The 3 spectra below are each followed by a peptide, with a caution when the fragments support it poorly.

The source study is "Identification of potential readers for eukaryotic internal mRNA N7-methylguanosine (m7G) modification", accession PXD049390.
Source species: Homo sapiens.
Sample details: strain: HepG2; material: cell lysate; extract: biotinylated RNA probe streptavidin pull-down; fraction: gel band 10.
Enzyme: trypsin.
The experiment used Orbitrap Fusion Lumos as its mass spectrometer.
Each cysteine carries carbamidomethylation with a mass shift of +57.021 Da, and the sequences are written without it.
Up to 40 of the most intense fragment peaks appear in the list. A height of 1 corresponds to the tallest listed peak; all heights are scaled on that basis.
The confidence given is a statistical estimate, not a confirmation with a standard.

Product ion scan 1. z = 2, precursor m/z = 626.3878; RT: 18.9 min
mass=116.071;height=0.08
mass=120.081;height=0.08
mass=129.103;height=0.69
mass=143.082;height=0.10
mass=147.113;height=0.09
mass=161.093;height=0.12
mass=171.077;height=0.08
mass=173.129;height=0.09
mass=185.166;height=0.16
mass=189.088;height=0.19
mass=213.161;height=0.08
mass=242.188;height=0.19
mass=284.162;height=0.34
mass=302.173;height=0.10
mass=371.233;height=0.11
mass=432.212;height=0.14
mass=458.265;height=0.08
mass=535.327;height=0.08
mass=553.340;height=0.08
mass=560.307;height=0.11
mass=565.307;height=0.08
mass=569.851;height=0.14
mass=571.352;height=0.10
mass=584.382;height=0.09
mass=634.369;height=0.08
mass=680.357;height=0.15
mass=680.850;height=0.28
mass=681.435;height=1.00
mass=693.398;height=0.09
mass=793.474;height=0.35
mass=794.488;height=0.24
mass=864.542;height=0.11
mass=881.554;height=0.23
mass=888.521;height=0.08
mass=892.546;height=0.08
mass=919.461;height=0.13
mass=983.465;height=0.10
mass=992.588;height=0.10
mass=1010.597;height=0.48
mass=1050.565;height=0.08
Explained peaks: {"147.113": "y1+ +K", "584.382": "y6+", "681.435": "y7+ +P", "881.554": "y9+ +SL", "1010.597": "y10+ +Q(+0.98)", "569.851": "y11++ +K", "242.188": "b2+ +LK", "371.233": "b3+ +Q(+0.98)", "458.265": "b4+ +S", "571.352": "b5+ +L", "553.340": "b11++", "129.103": "y1-H2O+", "992.588": "y10-H2O+", "535.327": "internal PPGLAV"}
Peptide candidates:
  LKQ(+0.98)SLPPGLAVK (99%)

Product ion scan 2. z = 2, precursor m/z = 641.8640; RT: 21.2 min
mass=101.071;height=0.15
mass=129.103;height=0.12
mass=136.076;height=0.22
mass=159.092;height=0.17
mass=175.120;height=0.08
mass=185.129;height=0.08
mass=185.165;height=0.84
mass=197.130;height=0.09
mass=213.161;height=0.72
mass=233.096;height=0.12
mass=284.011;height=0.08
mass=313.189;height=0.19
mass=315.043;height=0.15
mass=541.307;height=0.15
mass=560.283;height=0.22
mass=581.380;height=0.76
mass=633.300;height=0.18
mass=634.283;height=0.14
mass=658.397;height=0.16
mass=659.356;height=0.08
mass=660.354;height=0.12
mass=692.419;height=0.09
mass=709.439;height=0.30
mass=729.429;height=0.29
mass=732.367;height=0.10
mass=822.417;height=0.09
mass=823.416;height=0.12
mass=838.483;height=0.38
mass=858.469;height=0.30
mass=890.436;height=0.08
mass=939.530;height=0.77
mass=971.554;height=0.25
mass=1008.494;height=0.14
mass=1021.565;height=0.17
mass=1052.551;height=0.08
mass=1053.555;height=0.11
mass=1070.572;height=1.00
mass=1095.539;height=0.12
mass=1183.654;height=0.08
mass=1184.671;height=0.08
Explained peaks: {"581.380": "y5+", "709.439": "y6+ +Q", "838.483": "y7+ +Q(+0.98)", "939.530": "y8+ +T", "1070.572": "y9+ +M", "1183.654": "y10+ +L", "213.161": "b2+ +VL", "1052.551": "b9+", "692.419": "y6-NH3+", "185.165": "a2+", "197.130": "internal PV", "233.096": "internal MT", "101.071": "immonium Q", "1053.555": "b9+ isotope"}
Peptide candidates:
  VLMTQ(+0.98)QPRPVL (98%)

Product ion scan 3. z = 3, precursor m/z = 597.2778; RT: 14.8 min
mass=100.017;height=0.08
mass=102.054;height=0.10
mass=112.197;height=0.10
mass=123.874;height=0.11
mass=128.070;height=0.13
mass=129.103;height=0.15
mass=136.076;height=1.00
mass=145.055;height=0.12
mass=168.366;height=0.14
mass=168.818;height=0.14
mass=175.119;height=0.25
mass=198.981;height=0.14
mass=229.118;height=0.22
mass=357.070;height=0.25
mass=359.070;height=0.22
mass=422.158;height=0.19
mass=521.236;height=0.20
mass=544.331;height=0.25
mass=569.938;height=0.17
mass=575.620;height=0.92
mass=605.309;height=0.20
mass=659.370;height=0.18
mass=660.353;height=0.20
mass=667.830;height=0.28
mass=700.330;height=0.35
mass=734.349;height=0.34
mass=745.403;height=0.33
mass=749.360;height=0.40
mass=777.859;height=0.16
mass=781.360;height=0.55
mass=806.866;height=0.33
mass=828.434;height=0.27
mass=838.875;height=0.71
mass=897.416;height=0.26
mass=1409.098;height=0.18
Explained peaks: {"175.119": "y1+ +R", "544.331": "y4+ +NVR", "659.370": "y5+ +N(+0.98)", "781.360": "y12++", "838.875": "y13++ +D", "229.118": "b2+ +ID", "749.360": "y12-CH4SO++", "102.054": "immonium E", "136.076": "immonium Y"}
Peptide candidates:
  IDYGEYM(+15.99)DKN(+0.98)NVRR (75%)
  IDYGEYM(+15.99)DKNN(+0.98)VRR (5%)
Same sequence; the site is what is uncertain.